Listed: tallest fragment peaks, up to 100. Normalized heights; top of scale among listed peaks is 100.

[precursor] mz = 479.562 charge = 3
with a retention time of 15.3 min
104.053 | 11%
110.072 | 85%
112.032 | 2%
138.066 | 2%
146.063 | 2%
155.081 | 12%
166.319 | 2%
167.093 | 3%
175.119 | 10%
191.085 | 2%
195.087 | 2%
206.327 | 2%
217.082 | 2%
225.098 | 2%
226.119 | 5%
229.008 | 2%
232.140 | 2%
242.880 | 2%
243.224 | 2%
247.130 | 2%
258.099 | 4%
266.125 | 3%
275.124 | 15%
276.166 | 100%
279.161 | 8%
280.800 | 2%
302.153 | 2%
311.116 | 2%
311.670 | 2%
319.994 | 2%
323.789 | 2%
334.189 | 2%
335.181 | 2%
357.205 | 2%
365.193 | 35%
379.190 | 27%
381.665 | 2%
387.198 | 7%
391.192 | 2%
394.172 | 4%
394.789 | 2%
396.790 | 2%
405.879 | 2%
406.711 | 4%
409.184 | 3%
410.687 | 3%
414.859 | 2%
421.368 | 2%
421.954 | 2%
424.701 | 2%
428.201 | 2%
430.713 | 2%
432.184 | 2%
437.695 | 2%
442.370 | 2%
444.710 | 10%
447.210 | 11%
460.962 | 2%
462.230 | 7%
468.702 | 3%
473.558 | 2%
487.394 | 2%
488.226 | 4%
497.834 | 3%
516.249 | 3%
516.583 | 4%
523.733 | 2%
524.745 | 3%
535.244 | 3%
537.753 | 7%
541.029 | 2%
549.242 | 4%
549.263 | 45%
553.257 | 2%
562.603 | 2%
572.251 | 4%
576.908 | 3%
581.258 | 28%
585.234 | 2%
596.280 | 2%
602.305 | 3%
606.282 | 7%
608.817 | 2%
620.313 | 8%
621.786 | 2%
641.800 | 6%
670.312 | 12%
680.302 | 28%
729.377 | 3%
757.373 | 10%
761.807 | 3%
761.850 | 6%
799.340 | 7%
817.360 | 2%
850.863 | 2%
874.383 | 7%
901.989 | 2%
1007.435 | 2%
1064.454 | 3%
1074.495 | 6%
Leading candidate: PGAHSLGHMSADTR (confident)
Calculated monoisotopic mass: 1435.6626 Da
Source protein: Transcription factor 20 (TCF20, Q9UGU0)
Order not fixed by the main ion series: S5-L6
Interpreted peaks: 276.166 -> y2, 110.072 -> H immonium, 549.263 -> y5, 581.258 -> b12++, 680.302 -> y6, 379.190 -> b8++, 155.081 -> b2, 670.312 -> y13++, 104.053 -> M immonium, 447.210 -> y13+++, 757.373 -> b8, 444.710 -> b9++, 175.119 -> y1, 620.313 -> b7, 537.753 -> y10++, 606.282 -> y11++, 874.383 -> y8, 462.230 -> y4, 641.800 -> y12++, 1074.495 -> y10, 226.119 -> b3, 488.226 -> b10++, 572.251 -> b12-H2O++, 266.125 -> GAH internal, 602.305 -> b7-H2O, 729.377 -> a8, 167.093 -> GH-CO internal, 409.184 -> y7++, 437.695 -> y8++, 195.087 -> GH internal, 391.192 -> y3, 817.360 -> y7, 473.558 -> precursor-H2O+++, 217.082 -> DT internal, 428.201 -> y12+++, 225.098 -> HS internal

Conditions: The sample under study is from Homo sapiens. Conditions of this sample: strain: U2OS; material: cells; extract: SUMO-modified peptides enriched; method: Q Exactive HF, fractionated; fraction: fraction 4. Fragment ions were generated by HCD.